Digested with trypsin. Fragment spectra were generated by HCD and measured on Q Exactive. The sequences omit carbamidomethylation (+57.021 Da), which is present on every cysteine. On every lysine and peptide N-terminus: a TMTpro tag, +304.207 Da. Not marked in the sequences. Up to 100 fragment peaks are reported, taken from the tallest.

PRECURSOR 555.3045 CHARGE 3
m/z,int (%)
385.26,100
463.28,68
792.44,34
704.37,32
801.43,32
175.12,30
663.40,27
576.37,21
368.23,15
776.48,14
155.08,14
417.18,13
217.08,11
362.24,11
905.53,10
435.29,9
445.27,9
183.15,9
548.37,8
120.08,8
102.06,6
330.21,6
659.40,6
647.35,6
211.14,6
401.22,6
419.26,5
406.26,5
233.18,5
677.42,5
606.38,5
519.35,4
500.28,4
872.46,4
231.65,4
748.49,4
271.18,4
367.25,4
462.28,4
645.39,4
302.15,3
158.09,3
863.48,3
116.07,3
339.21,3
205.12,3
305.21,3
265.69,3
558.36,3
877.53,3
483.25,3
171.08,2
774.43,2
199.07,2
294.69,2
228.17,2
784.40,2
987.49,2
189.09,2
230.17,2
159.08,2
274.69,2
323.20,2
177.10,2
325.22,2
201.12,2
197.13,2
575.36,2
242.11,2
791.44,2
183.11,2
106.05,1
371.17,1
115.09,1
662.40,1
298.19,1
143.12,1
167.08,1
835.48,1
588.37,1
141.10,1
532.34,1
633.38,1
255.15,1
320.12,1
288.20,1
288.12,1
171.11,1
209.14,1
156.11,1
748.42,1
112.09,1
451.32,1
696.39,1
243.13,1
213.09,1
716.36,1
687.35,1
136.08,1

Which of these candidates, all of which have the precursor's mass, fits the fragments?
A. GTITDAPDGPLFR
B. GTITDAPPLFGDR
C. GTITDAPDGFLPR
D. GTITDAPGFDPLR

D (GTITDAPGFDPLR).

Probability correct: 0.99
Identified fragments:
- 385.26: y3+
- 463.28: b2+
- 792.44: b5+
- 704.37: y6+
- 801.43: y7+
- 175.12: y1+
- 576.37: b3+
- 368.23: y3-NH3+
- 155.08: PG internal
- 417.18: PGFD internal
- 217.08: TD internal
- 362.24: b1+
- 435.29: a2+
- 445.27: b2-H2O+
- 183.15: PL-CO internal
- 548.37: a3+
- 120.08: immonium F
- 659.40: b4-H2O+
- 647.35: y5+
- 211.14: PL internal
- 401.22: y7++
- 677.42: b4+
- 500.28: y4+
- 872.46: y8+
- 271.18: y2-NH3+
- 367.25: y3-H2O+
- 302.15: PGF internal
- 158.09: y1-NH3+
- 863.48: b6+
- 305.21: intact tag
- 558.36: b3-H2O+
- 483.25: y4-NH3+
- 774.43: b5-H2O+
- 199.07: TD-H2O internal
- 784.40: y7-NH3+
- 987.49: y9+
- 189.09: TD-CO internal
- 835.48: a6+
- 320.12: GFD internal
- 288.20: y2+
- 288.12: TDA internal
- 112.09: immonium R-NH3
- 213.09: DP internal
- 687.35: y6-NH3+